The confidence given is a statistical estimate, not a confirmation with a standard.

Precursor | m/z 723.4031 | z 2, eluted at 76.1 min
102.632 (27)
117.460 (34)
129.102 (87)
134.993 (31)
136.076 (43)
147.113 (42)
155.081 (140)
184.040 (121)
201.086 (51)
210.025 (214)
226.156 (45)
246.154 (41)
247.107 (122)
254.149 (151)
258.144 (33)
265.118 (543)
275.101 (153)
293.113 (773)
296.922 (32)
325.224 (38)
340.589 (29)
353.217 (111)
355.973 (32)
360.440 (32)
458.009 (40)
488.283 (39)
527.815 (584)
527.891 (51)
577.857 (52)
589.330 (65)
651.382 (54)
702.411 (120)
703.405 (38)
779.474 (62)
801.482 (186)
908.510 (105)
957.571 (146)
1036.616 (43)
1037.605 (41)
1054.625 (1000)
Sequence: EYVPGVVLNAKEK (99%)
Modifications: none
Elemental formula: C66H108N16O20
Matched intensity: 77%
Measured neutral mass: 1444.792 Da
Residues the ladder does not order: E1-Y2, G5-V6, N9-E12
Annotation:
mz,ion
147.11,y1
589.33,y5
702.41,y6
801.48,y7
957.57,y9
1054.63,y10
527.82,y10++
293.11,b2
129.10,y1-H2O
258.14,y2-H2O
1036.62,y10-H2O
1037.61,y10-NH3
275.10,b2-H2O
265.12,a2
155.08,int. PG
254.15,int. VPG
353.22,int. VPGV
136.08,immonium Y

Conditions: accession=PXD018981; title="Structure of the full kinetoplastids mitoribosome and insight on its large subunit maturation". The study covers Leishmania tarentolae and Trypanosoma cruzi cruzi. Cleavage enzyme: trypsin. Run on Q Exactive.